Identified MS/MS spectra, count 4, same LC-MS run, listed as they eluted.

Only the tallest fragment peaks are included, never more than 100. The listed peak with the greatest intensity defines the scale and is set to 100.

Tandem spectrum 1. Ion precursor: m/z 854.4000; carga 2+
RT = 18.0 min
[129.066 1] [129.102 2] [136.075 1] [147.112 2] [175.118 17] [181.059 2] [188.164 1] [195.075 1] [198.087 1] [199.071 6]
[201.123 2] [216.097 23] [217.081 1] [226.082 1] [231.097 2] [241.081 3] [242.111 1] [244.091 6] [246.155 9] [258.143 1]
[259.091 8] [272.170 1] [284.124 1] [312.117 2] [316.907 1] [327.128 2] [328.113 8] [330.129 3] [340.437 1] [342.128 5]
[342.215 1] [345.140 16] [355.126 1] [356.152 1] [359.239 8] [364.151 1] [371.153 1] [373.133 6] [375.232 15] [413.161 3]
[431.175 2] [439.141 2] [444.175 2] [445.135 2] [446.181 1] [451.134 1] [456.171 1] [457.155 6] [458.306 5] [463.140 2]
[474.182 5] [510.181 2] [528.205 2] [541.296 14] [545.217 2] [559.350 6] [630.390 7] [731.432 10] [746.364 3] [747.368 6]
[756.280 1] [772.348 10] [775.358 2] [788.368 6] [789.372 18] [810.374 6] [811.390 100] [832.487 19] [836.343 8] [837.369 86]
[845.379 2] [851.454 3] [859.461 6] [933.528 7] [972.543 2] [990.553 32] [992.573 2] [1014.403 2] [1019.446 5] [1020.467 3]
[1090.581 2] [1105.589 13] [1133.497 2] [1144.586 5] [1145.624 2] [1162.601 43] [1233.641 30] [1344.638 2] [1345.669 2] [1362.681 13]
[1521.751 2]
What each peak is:
175.118,y1 +R
246.155,y2 +A
359.239,y3 +L
458.306,y4 +V
559.350,y5 +T
630.390,y6 +A
731.432,y7 +T
832.487,y8 +T
933.528,y9 +T
990.553,y10 +G
1105.589,y11 +D
1162.601,y12 +G
1233.641,y13 +A
1362.681,y14 +E
746.364,y15^2 +E
216.097,b2 +TN
345.140,b3 +E
474.182,b4 +E
545.217,b5 +A
342.215,y3-17
972.543,y10-18
1144.586,y12-18
198.087,b2-18
199.071,b2-17
327.128,b3-18
328.113,b3-17
456.171,b4-18
457.155,b4-17
756.280,b8-18
129.066,int. AG
201.123,int. TV
226.082,int. NE-18
231.097,int. EE-28
241.081,int. EE-18
244.091,int. NE
259.091,int. EE
312.117,int. EEA-18
330.129,int. EEA
355.126,int. NEE-18
373.133,int. NEE
ID: TNEEAGDGTTTATVLAR with an M+1 precursor
Conf.: high, 90%
Other contenders: none close
Share of listed intensity explained: 49% | Cleavages seen: 15 of 16 | Organism: Homo sapiens | Order not fixed by the main ion series: T1-N2

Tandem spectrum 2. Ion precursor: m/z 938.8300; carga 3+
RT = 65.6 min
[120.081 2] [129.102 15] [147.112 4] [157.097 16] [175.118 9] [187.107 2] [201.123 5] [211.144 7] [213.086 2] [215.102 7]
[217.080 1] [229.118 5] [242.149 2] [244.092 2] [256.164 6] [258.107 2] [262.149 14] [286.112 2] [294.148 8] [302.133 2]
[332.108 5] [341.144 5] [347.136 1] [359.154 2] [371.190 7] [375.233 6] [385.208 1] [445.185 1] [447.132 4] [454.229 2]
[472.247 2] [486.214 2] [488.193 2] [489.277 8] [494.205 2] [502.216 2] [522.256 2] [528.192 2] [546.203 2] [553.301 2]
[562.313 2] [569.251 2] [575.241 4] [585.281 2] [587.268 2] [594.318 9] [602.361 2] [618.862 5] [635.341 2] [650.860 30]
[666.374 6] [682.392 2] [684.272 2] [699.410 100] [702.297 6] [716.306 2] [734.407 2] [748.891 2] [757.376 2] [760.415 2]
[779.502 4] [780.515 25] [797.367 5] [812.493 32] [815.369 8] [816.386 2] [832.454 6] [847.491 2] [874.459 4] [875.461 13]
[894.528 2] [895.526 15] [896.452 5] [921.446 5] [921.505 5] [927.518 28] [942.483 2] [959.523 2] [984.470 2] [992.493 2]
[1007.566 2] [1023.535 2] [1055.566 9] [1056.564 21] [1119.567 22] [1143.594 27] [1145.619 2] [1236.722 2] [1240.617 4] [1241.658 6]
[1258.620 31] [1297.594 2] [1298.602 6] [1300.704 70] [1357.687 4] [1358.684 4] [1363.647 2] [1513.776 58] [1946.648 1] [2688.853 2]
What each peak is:
175.118,y1 +R
262.149,y2 +S
375.233,y3 +I
489.277,y4 +N
602.361,y5 +L
699.410,y6 +P
812.493,y7 +L
927.518,y8 +D
1056.564,y9 +E
1143.594,y10 +S
1258.620,y11 +D
1357.687,y12 +V
1513.776,y14 +GV
1145.619,b9
472.247,y4-17
1240.617,y11-18
129.102,int. GV-28
157.097,int. GV
187.107,int. VD-28
201.123,int. IS
211.144,int. IP
215.102,int. VD
217.080,int. SE
229.118,int. DL
256.164,int. GVV
302.133,int. VDS
332.108,int. DSE
371.190,int. GVVD
447.132,int. DSED
120.081,immonium F
1358.684,y12 isotope
ID: [Acetyl]-LIPEYLNFIRGVVDSEDLPLNISR
Conf.: high, 90%
Other contenders: none close
Precursor mass error: -10.0 ppm | Share of listed intensity explained: 54% | Cleavages seen: 14 of 23 | Order not fixed by the main ion series: L1-I9, G11-V12

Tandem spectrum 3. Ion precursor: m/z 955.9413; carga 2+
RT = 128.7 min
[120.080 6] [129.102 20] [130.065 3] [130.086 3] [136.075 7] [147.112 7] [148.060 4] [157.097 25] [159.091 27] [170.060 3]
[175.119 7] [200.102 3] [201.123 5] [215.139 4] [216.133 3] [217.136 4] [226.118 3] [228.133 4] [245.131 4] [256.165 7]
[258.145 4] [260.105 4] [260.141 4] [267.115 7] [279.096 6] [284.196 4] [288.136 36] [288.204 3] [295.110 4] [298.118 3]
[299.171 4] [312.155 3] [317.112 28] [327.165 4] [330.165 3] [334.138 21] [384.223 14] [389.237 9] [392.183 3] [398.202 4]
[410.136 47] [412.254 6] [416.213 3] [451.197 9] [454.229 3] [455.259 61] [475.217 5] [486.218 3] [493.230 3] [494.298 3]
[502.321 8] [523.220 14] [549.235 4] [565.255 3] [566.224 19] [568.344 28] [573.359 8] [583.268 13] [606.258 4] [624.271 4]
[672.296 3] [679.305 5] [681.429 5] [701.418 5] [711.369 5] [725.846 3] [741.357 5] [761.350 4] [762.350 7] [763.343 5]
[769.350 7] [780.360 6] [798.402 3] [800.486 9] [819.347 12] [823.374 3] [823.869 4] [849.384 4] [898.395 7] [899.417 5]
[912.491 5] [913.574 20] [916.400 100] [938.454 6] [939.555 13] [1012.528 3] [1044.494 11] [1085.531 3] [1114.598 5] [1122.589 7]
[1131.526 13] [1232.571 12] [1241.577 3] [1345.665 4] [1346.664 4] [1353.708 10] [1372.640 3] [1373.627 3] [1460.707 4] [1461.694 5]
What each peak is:
148.060,y1 +E
334.138,y2 +W
819.347,y7
916.400,y8 +P
1044.494,y9 +K
1131.526,y10 +S
1232.571,y11 +T
1345.665,y12 +L
157.097,b1 +[Carbamyl]-I
288.136,b2 +M
451.197,b3 +Y
566.224,b4 +D
679.305,b5 +L
780.360,b6 +T
898.395,y8-18
762.350,b6-18
849.384,b7-18
129.102,a1
260.141,a2
312.155,int. DLT-18
330.165,int. DLT
410.136,int. MYD
454.229,int. PPGTT
486.218,int. PGTTE
493.230,int. YDLT
523.220,int. MYDL
583.268,int. PPGTTE
672.296,int. PGTTEW
136.075,immonium Y
159.091,immonium W
1346.664,y12 isotope
ID: [Carbamyl]-IMYDLTSKPPGTTEWE
Conf.: very high, 99%
Other contenders: none close
Precursor mass error: -4.6 ppm | Share of listed intensity explained: 50% | Cleavages seen: 11 of 15 | Organism: Homo sapiens | Order not fixed by the main ion series: P10-E14

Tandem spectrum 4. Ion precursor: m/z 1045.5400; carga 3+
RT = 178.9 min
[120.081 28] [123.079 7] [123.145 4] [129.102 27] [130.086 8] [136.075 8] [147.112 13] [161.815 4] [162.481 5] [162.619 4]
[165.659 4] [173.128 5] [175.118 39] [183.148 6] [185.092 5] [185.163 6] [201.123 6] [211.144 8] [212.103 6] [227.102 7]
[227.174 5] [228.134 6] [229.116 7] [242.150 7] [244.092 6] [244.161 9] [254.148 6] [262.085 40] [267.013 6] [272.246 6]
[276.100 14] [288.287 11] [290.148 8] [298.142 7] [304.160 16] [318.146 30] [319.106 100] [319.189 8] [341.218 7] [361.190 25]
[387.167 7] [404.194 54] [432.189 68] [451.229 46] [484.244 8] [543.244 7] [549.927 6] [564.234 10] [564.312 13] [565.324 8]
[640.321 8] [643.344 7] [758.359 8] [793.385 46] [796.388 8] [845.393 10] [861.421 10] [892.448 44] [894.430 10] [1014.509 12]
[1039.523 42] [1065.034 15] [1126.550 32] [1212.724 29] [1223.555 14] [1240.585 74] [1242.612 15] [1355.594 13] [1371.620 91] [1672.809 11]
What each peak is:
175.118,y1 +R
304.160,y2 +E
451.229,y3 +F
564.312,y4 +I
793.385,y6 +ND
892.448,y7 +V
1039.523,y8 +F
1126.550,y9 +S
1240.585,y10 +N
1371.620,y11 +M
1223.555,y10-17
120.081,immonium F
ID: LKQVHPDTGISSKAMGIMNSFVNDIFER
Conf.: high, 90%
Other contenders: none close
Precursor mass error: +9.3 ppm | Share of listed intensity explained: 39% | Cleavages seen: 10 of 27 | Order not fixed by the main ion series: L1-I17, N23-D24

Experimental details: The sample is from Homo sapiens. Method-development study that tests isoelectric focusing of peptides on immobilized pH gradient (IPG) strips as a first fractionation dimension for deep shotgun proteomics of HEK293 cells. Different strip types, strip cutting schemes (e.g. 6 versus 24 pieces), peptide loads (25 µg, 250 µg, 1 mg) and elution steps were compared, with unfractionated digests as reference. Which fragmentation method? HCD.